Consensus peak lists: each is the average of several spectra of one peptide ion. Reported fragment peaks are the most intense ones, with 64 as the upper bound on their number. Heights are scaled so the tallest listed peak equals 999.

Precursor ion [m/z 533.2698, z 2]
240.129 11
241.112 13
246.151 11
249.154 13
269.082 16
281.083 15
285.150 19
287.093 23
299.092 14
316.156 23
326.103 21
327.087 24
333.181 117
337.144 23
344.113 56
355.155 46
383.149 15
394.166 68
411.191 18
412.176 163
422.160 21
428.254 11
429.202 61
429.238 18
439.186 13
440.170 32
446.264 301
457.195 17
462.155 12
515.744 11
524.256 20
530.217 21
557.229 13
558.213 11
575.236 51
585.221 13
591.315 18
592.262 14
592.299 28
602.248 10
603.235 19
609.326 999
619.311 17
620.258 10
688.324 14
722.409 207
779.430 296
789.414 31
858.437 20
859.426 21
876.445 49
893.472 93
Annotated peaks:
246.151 y2
333.181 y3
446.264 y4
609.326 y5
722.409 y6
779.430 y7
893.472 y8
287.093 b3
344.113 b4
457.195 b5
620.258 b6
316.156 y3-NH3
428.254 y4-H2O
429.238 y4-NH3
591.315 y5-H2O
592.299 y5-NH3
876.445 y8-NH3
269.082 b3-H2O
326.103 b4-H2O
327.087 b4-NH3
439.186 b5-H2O
440.170 b5-NH3
602.248 b6-H2O
603.235 b6-NH3
429.202 a5
592.262 a6
524.256 prec-H2O++
285.150 internal NGL
Rank 1: GDNGLYLSAR [firm, 99%]

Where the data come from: The sample was prepared from Zea mays. The experiment used CID for fragmentation.